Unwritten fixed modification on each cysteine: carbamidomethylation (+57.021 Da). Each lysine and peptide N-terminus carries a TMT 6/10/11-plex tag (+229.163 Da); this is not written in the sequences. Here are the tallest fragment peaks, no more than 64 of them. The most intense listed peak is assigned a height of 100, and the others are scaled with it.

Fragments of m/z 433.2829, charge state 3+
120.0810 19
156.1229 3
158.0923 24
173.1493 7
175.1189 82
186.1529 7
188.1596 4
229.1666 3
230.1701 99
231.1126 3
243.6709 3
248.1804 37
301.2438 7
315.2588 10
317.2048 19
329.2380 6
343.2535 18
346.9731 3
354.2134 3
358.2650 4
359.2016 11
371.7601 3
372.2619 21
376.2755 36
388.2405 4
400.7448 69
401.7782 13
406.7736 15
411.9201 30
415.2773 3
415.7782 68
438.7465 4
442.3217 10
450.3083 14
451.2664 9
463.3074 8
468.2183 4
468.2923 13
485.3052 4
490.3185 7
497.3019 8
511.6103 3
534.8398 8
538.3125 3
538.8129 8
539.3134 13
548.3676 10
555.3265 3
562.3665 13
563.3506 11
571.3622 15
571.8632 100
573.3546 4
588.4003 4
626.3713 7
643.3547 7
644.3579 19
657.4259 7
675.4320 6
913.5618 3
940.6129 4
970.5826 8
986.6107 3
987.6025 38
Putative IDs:
#1 VGKSPPVR (confidence 90%)
Formula: C53[13C]8H106N14[15N]2O14 | Calculated mass: 1296.8284 Da | Bonds covered: 4 of 7 | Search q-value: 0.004 | Organism: Homo sapiens | Precursor neutral mass: 1296.827 Da
Explained peaks:
120.0810 19 unassigned
156.1229 3 unassigned
158.0923 24 y1-NH3
173.1493 7 unassigned
175.1189 82 y1
186.1529 7 unassigned
188.1596 4 unassigned
229.1666 3 unassigned
230.1701 99 intact tag
231.1126 3 unassigned
243.6709 3 unassigned
248.1804 37 unassigned
301.2438 7 a1
315.2588 10 unassigned
317.2048 19 unassigned
329.2380 6 b1
343.2535 18 unassigned
346.9731 3 unassigned
354.2134 3 y3-NH3
358.2650 4 a2
359.2016 11 unassigned
371.7601 3 unassigned
372.2619 21 b3^2+
376.2755 36 unassigned
388.2405 4 unassigned
400.7448 69 unassigned
401.7782 13 unassigned
406.7736 15 b4-H2O^2+
411.9201 30 unassigned
415.2773 3 unassigned
415.7782 68 b4^2+
438.7465 4 unassigned
442.3217 10 unassigned
450.3083 14 unassigned
451.2664 9 y4-NH3
463.3074 8 unassigned
468.2183 4 unassigned
468.2923 13 y4
485.3052 4 y7^2+
490.3185 7 unassigned
497.3019 8 unassigned
511.6103 3 unassigned
534.8398 8 unassigned
538.3125 3 unassigned
538.8129 8 unassigned
539.3134 13 unassigned
548.3676 10 unassigned
555.3265 3 y5
562.3665 13 b7^2+
563.3506 11 unassigned
571.3622 15 unassigned
571.8632 100 unassigned
573.3546 4 unassigned
588.4003 4 unassigned
626.3713 7 unassigned
643.3547 7 unassigned
644.3579 19 unassigned
657.4259 7 unassigned
675.4320 6 unassigned
913.5618 3 unassigned
940.6129 4 unassigned
970.5826 8 unassigned
986.6107 3 unassigned
987.6025 38 unassigned

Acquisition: Biological source: Homo sapiens. Protease: trypsin. Acquisition: HCD on Q Exactive.